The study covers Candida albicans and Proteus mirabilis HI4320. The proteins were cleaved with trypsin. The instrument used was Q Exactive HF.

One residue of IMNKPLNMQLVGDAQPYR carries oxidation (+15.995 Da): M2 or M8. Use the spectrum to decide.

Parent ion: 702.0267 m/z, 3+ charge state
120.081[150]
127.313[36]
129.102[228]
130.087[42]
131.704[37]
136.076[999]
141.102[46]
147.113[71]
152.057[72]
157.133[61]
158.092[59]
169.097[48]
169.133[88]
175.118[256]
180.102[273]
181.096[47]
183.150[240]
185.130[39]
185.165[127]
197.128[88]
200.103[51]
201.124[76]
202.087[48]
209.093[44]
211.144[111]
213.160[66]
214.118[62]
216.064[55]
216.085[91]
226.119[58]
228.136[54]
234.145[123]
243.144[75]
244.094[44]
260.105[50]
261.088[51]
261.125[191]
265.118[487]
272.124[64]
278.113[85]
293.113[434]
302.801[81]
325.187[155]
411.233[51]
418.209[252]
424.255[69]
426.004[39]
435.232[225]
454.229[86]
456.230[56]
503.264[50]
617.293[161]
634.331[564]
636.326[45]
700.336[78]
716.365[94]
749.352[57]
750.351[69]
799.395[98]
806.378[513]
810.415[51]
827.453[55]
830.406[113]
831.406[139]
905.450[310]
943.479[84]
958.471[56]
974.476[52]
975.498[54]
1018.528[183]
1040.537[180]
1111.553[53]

M2 bears the modification, and the peptide is IM(ox)NKPLNMQLVGDAQPYR. Checked against b2 at 261.125, b4 at 503.264 and b7 at 827.453: M2 fits, no fit for M8.

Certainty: 0.99
Annotated peaks:
- immonium Y, 136.076
- y1-NH3, 158.092
- y1, 175.118
- int PL-CO, 183.150
- int LV-CO, 185.165
- b2-CH4SO, 197.128
- int AQ, 200.103
- int PL, 211.144
- int LV, 213.160
- int QP, 226.119
- int NK, 243.144
- int GDA, 244.094
- int MQ, 260.105
- b2, 261.125
- int VGD, 272.124
- int PLN, 325.187
- y3-NH3, 418.209
- y3, 435.232
- b4, 503.264
- y5-NH3, 617.293
- y5, 634.331
- y6, 749.352
- y7, 806.378
- b7-NH3, 810.415
- b7, 827.453
- y8, 905.450
- b8, 958.471
- y9, 1018.528